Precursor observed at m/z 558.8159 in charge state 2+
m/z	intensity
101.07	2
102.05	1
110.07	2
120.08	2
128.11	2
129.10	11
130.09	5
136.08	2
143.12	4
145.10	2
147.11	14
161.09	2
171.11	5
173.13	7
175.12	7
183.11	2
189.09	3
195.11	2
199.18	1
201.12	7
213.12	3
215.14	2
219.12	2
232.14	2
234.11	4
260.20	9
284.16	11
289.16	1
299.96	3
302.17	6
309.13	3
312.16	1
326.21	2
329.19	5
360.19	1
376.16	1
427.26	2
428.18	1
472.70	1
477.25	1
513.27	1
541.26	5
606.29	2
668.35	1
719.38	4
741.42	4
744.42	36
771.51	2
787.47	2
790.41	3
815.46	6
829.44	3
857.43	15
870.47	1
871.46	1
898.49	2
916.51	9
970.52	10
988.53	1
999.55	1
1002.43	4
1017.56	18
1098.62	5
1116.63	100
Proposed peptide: VTELREELK (0.99)
Chemical formula: C48H85N13O17 | Theoretical neutral mass: 1115.6186 Da | Cleavages seen: 5 of 8 | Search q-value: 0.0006 | Measured neutral mass: 1115.617 Da
Peak labels: 147.11: y1+, 260.20: y2+, 787.47: y6+, 916.51: y7+, 1017.56: y8+, 201.12: b2+, 857.43: b7+, 970.52: b8+, 129.10: y1-H2O+, 130.09: y1-NH3+, 898.49: y7-H2O+, 999.55: y8-H2O+, 183.11: b2-H2O+, 312.16: b3-H2O+, 477.25: b8-NH3++, 173.13: a2+, 302.17: a3+, 829.44: a7+, 1116.63: p+, 102.05: immonium E

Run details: The sample was prepared from Nicotiana benthamiana. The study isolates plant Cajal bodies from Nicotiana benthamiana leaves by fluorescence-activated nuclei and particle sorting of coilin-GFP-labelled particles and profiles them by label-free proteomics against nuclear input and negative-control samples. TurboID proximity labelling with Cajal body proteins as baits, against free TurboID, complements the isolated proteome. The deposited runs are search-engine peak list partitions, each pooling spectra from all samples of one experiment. Experimental condition: material: leaf nuclear fractions and isolated Cajal bodies; extract: fluorescence-activated sorted nuclei and particles, crosslink reversed; method: label-free, Orbitrap Exploris 480, top20 HCD; pooled peak list. Protease used: trypsin. Processing: isotope clusters collapsed and converted to charge 1; other peaks left as measured.